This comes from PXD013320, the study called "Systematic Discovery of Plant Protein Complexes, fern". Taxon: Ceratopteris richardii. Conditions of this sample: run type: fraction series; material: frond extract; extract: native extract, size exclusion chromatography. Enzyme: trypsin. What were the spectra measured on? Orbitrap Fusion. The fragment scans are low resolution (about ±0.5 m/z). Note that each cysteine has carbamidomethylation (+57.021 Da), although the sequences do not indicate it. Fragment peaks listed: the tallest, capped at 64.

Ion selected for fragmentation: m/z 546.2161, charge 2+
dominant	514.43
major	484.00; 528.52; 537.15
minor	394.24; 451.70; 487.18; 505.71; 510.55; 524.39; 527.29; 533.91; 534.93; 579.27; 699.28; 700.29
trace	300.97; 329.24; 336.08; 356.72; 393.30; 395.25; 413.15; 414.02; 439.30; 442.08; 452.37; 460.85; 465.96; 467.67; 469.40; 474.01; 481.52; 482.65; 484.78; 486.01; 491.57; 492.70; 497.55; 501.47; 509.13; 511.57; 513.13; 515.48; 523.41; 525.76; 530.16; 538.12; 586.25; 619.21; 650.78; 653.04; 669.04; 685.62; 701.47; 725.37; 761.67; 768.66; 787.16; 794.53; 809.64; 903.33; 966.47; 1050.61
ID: [Acetyl]-M[Oxidation]DHAADAM[Oxidation]R (90%)
Elemental formula: C41H66N14O17S2 | Precursor mass error: +0.4 ppm | Explained intensity: 14% | Bond coverage: 4 of 8 | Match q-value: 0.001 | From protein: Fructose-1,6-bisphosphatase, cytosolic (KP509_30G031700, A0A8T2R3A9) | Location: 1-9 | Organism: Ceratopteris richardii | Stretches of unproven order: H3-A4, A5-D6, A7-R9
Ion assignments:
m/z 393.30: y3 +AM[Oxidation]R
m/z 579.27: y5 +AD
m/z 394.24: y7^2 +HA
m/z 451.70: y8^2 +D
m/z 699.28: b6
m/z 537.15: parent-H2O^2